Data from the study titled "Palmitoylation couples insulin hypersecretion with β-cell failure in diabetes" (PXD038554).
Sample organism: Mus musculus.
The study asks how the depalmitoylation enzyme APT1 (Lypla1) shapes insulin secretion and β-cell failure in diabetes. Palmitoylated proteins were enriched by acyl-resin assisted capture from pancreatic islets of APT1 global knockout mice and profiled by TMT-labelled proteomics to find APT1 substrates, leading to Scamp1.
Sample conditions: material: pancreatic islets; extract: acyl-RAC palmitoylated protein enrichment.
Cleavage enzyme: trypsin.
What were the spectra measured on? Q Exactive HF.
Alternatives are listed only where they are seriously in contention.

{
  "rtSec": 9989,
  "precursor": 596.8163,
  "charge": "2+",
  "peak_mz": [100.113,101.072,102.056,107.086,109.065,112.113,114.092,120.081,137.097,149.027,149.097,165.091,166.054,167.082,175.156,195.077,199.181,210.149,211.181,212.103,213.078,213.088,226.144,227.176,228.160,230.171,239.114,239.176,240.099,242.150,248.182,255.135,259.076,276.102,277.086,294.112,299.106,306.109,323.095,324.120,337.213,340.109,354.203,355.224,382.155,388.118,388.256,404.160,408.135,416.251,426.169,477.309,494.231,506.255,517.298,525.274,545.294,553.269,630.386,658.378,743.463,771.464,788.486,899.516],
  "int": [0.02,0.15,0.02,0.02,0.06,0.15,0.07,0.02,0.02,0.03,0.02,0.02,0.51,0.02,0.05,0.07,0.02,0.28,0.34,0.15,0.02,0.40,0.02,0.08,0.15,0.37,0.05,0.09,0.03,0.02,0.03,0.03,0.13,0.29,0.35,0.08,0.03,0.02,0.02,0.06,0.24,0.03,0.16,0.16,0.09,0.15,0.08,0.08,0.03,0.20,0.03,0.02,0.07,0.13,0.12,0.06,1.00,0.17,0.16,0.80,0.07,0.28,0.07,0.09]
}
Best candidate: [TMT6plex]-WELLQQM[Oxidation], 0.99
Elemental formula: C51[13C]4H86N11[15N]O15S | Mass error: +1.6 ppm | Intensity explained: 55% | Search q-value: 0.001 | Protein: Keratin, type II cytoskeletal 2 epidermal (KRT2, P35908) | Cleavage: one end was not made by the enzyme
Ion assignments: 545.294 = b2 | 658.378 = b3 | 166.054 = y1 | 230.171 = cleaved tag | 277.086 = y2-17 | 276.102 = y2-18 | 771.464 = b4 | 416.251 = b1 | 630.386 = a3 | 101.072 = imm. Q | 517.298 = a2 | 899.516 = b5 | 227.176 = internal LL | 294.112 = y2 | 388.256 = a1 | 404.160 = y3-18 | 743.463 = a4 | 242.150 = internal LQ | 199.181 = internal LL-28 | 102.056 = imm. E